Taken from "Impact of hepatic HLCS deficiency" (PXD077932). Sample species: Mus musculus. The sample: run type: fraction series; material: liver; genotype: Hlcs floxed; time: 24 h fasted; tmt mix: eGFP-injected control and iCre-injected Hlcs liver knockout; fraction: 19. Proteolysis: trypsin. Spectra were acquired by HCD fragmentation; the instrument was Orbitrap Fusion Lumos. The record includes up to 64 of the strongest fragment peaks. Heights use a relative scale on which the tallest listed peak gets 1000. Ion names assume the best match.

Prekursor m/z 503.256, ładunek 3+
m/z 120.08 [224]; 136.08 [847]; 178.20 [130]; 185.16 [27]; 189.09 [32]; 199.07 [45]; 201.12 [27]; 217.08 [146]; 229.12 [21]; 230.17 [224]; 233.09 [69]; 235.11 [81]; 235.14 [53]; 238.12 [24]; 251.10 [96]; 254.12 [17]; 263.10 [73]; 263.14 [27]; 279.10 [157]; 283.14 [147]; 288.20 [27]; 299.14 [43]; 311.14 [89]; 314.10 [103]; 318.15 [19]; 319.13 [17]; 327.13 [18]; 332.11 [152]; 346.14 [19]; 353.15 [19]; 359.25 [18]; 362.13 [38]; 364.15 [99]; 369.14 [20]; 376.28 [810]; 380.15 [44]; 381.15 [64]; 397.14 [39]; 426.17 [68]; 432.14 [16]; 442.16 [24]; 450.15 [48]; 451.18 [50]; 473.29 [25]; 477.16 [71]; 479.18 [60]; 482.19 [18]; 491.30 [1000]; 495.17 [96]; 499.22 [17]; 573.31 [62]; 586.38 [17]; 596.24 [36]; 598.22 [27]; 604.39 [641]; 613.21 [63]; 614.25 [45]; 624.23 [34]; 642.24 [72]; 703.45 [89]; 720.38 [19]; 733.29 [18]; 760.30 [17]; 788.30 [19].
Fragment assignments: 376.28 (y1 +K[TMT6plex]) | 491.30 (y2 +D) | 604.39 (y3 +L) | 703.45 (y4 +V) | 279.10 (b2 +YD) | 380.15 (b3 +T) | 495.17 (b4 +D) | 642.24 (b5 +F) | 359.25 (y1-NH3) | 473.29 (y2-H2O) | 586.38 (y3-H2O) | 362.13 (b3-H2O) | 477.16 (b4-H2O) | 624.23 (b5-H2O) | 251.10 (a2) | 614.25 (a5) | 189.09 (int(DT-CO)) | 199.07 (int(DT-H2O)) | 201.12 (int(LD-CO)) | 217.08 (int(DT)) | 229.12 (int(LD)) | 235.11 (int(DF-CO)) | 235.14 (int(YV-CO)) | 263.10 (int(DF)) | 263.14 (int(YV)) | 283.14 (int(FY-CO)) | 311.14 (int(FY)) | 314.10 (int(DTD-H2O)) | 332.11 (int(DTD)) | 346.14 (int(TDF-H2O)) | 364.15 (int(TDF)) | 426.17 (int(DFY)) | 479.18 (int(DTDF)) | 120.08 (imm(F)) | 136.08 (imm(Y)) | 230.17 (intact tag)
Peptide: YDTDFYVLDK[TMT6plex] [very high]
Mods: a TMT 6/10/11-plex tag on K10
Monoisotopic mass: 1506.7445 Da
Backbone bonds with an ion: 8 of 9
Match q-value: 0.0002
From protein: Aspartate--tRNA ligase, cytoplasmic (Dars1, Q922B2)
Species: Mus musculus
Precursor neutral mass: 1506.746 Da
Residues whose order the peaks leave open: Y1-D2